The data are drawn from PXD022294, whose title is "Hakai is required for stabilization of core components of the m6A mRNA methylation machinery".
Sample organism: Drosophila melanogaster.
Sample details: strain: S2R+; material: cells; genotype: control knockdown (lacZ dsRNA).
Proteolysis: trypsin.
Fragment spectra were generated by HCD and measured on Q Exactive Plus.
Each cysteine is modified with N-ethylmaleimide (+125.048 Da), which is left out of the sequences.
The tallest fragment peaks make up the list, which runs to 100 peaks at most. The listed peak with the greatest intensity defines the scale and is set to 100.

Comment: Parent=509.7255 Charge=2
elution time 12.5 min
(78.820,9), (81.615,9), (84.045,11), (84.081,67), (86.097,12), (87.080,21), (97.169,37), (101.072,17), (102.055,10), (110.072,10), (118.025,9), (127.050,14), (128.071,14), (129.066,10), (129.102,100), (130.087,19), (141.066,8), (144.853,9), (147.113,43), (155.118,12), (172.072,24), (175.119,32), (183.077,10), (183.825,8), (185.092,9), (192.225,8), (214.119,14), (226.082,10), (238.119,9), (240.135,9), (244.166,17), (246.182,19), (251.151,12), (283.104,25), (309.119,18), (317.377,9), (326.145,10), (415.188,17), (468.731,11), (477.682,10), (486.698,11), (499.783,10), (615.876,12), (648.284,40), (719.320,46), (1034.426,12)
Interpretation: GNQAGDDDVK
Assignment confidence: high
Modifications: none; Molecular formula: C39H63N13O19; Calculated mass: 1017.4363 Da; Mass error: +0.1 ppm; Matched intensity: 50%; Measured neutral mass: 1017.436 Da
Fragment ions: imm. Q-NH3 84.045; imm. K-NH3 84.081; imm. Q 101.072; y1-H2O+ 129.102; y1-NH3+ 130.087; y1+ 147.113; b2+ 172.072; y2+ 246.182; b3-NH3+ 283.104; y8-H2O++ 415.188; y6+ 648.284; y7+ 719.320